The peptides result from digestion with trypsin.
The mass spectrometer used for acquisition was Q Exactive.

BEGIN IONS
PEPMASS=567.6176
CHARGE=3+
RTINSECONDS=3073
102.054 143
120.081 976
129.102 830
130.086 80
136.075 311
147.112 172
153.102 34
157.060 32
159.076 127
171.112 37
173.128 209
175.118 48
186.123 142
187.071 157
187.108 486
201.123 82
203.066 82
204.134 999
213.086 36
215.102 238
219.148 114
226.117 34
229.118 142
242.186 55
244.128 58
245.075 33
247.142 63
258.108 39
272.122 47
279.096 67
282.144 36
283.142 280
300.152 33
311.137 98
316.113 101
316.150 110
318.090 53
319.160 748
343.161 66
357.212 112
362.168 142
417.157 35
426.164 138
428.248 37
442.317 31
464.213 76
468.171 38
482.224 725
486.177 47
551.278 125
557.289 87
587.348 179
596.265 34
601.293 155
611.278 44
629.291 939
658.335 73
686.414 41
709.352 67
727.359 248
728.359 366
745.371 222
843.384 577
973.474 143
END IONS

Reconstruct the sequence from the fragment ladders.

Neutral precursor mass: 1699.831 Da, from m/z 567.6176 at charge 3+.

y series (read from the C-terminus; start 19.018, water plus a proton):
y1 147.112: +128.094 = K
y2 204.134: +57.022 = G
y3 319.160: +115.026 = D
y4 482.224: +163.064 = Y
y5 629.291: +147.067 = F
y6 728.359: +99.068 = V
y7 843.384: +115.025 = D
Last y -> MH+ (whole peptide): 857.45 = a stretch of undetermined residues

b ladder, starting at 1.007 for a proton, read from the N-terminus:
b2 242.186: +241.179 = possibly K + L/I
b3 357.212: +115.026 = D
b4 428.248: +71.036 = A
b5 557.289: +129.041 = E
b6 658.335: +101.046 = T
b7 745.371: +87.036 = S
b9 973.474: +228.103 = possibly D + L/I, or E + V, or M + P, or N + N

b 745.371 plus y 843.384 differs from the neutral mass plus two protons by 113.09 = L/I

Sequence with mass gaps: {241.179}DAETSLDVFYDGK. Leu and Ile weigh the same, so both are written L.

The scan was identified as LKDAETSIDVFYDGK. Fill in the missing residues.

241.179: LK, 241.179 by calculation
Whole peptide: calculated 1699.830 Da, measured 1699.831.

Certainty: confident, 99%
Labelled peaks: y(2) (204.134), immonium F (120.081), y(5) (629.291), y(1)-H2O (129.102), y(3) (319.160), y(4) (482.224), y(7) (843.384), y(2)-NH3 (187.108), y(6) (728.359), immonium Y (136.075), internal-FY-CO (283.142), b(7)-H2O (727.359), internal-DV (215.102), b(7) (745.371), internal-SI-CO (173.128), y(1) (147.112), internal-DA (187.071), b(9) (973.474), immonium E (102.054), y(2)-H2O (186.123), internal-ID (229.118), internal-DVF (362.168), internal-FYD (426.164), internal-DA-CO (159.076), internal-VF-CO (219.148), b(3) (357.212), internal-SID (316.150), internal-DAE (316.113), internal-FY (311.137), b(5) (557.289), internal-SI (201.123), y(1)-NH3 (130.086), y(4)-H2O (464.213), b(6) (658.335), internal-YD (279.096), internal-VF (247.142), internal-KD (244.128), b(2) (242.186), y(5)-H2O (611.278), b(4) (428.248), internal-DAET (417.157)